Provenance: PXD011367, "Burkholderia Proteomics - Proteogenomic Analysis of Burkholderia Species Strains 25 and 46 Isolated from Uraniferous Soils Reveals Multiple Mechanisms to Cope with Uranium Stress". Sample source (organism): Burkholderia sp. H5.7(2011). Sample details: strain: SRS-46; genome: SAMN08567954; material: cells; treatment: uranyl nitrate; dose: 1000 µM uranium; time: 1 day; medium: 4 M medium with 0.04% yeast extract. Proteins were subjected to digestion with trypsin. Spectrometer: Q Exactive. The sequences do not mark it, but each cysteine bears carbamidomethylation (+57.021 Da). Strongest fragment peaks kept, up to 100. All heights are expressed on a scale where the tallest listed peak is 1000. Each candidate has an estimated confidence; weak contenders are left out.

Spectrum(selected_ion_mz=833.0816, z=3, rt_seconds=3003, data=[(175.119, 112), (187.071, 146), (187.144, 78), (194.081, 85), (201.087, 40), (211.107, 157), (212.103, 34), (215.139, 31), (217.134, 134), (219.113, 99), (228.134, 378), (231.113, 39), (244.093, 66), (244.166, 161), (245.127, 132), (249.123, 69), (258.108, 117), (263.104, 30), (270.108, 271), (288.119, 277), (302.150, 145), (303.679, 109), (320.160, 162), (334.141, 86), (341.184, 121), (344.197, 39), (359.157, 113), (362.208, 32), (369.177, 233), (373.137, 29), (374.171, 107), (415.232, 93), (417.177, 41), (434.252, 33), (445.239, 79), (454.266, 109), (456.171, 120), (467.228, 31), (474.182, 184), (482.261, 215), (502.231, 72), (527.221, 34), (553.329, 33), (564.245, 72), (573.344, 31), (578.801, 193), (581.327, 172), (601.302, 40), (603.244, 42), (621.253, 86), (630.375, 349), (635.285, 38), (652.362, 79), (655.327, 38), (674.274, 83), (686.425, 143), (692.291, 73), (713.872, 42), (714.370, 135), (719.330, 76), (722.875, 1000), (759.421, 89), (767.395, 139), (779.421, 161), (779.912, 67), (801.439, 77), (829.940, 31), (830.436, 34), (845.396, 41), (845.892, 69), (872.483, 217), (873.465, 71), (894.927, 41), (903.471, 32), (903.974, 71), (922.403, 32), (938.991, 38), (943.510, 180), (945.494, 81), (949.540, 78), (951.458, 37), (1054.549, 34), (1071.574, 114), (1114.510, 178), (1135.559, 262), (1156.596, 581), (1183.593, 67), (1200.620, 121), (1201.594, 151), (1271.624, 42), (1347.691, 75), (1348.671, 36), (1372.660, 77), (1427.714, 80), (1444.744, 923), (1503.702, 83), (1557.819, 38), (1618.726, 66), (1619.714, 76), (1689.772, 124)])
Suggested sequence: VQPGDVLVADMTDPNWEPVMKR
Estimated probability: 99%
Next best: none
Modified residues: none
Elemental formula: C109H173N29O34S2
Mass error: +3.5 ppm
Explained intensity: 31%
Bonds covered: 14 of 21
Observed mass: 2496.223 Da
Order not shown by the fragments: V1-Q2, P3-V6, P14-N15, P18-V19, M20-K21
Peak assignments:
y1	175.119
y3	434.252
y5	630.375
y6	759.421
y7	945.494
y9	1156.596
y9++	578.801
y10	1271.624
y11	1372.660
y12	1503.702
y13	1618.726
y14	1689.772
y14++	845.396
y15++	894.927
y16++	951.458
y20++	1135.559
b2	228.134
b2-NH3	211.107
int(PGD)	270.108
int(PGDV)	369.177
int(VADM)	417.177
int(PGDVL)	482.261
int(PNWE)	527.221
int(PGDVLV)	581.327
y14++ M+1	845.892